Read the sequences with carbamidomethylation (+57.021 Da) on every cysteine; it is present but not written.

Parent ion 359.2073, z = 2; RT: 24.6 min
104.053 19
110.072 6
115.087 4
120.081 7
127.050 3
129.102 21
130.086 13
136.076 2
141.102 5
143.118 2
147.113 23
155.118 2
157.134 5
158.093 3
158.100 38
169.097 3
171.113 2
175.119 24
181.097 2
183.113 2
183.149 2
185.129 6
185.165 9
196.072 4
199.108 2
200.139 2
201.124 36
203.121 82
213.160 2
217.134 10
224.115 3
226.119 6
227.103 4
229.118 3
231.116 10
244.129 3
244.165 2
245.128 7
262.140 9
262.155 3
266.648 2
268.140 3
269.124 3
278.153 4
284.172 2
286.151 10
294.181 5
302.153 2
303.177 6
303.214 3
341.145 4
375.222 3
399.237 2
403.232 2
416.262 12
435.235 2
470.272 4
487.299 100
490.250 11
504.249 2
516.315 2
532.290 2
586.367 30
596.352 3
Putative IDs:
#1 MVAALGR 0.80
#2 another sequence or form 0.20
Measured neutral mass: 716.400 Da
Labelled peaks: M immonium (104.053), internal VA-CO (143.118), internal AL-CO (157.134), y1-NH3 (158.093), internal VA (171.113), y1 (175.119), internal AL (185.129), a2 (203.121), b2 (231.116), b3 (302.153), y4-NH3 (399.237), y4 (416.262), y5-NH3 (470.272), y5 (487.299), y6 (586.367)

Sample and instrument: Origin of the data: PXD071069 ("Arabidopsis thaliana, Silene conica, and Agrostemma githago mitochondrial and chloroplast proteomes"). Percoll-gradient chloroplasts from rosette leaves; lysis with PreOmics iST buffer, S-trap trypsin digestion; nanoLC (EASY-nLC 1200, Aurora 25 cm C18, 160 min gradient) on Q Exactive HF, positive ESI, data-dependent top-12 MS/MS; label-free quantification. Experimental condition: organism: Arabidopsis thaliana; strain: Col-0; material: purified chloroplasts from rosette leaves; time: about 9 weeks after sowing; medium: potting mix, short day (10 h light); extract: PreOmics iST lysis, S-trap tryptic digest. Digestion of the proteins employed trypsin. Data were collected with HCD fragmentation on Q Exactive HF.